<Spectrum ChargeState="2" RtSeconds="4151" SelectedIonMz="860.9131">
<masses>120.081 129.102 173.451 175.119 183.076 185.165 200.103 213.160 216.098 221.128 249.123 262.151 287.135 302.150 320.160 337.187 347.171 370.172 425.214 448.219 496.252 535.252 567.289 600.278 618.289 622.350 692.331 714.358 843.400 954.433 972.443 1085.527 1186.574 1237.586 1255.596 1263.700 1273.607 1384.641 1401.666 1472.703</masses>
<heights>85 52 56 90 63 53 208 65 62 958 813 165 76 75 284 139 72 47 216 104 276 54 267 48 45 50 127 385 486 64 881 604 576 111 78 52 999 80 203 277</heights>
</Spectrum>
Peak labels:
1273.607	y11
221.128	a2
972.443	y8
249.123	b2
1085.527	y9
1186.574	y10
843.400	y7
714.358	y6
320.160	b3
1472.703	y13
496.252	y4
567.289	y5
425.214	y3
200.103	internal-AQ
1401.666	y12
262.151	y2
692.331	y12-H2O^2
448.219	b4
175.119	y1
120.081	imm. F
1384.641	y12-NH3
1255.596	y11-H2O
287.135	internal-AQS
302.150	b3-H2O
347.171	internal-FAQ
954.433	y8-H2O
216.098	internal-QS
535.252	b5
618.289	b6-H2O
Ranked matches: {"TFAQSTLEEFAAYSR": 0.99}
Mods: none; Molecular formula: C77H113N19O26; Precursor error: +0.7 ppm; Matched intensity: 92%; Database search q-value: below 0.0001; Observed mass: 1719.812 Da; Order not shown by the fragments: T1-F2

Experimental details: Species in the dataset: Sulfurospirillum multivorans and Sulfurospirillum cavolei NBRC 109482. Sample details: material: cells; extract: crude extract, short SDS gel cleanup. The digesting enzyme was trypsin. Run on Orbitrap Fusion, fragmented with HCD.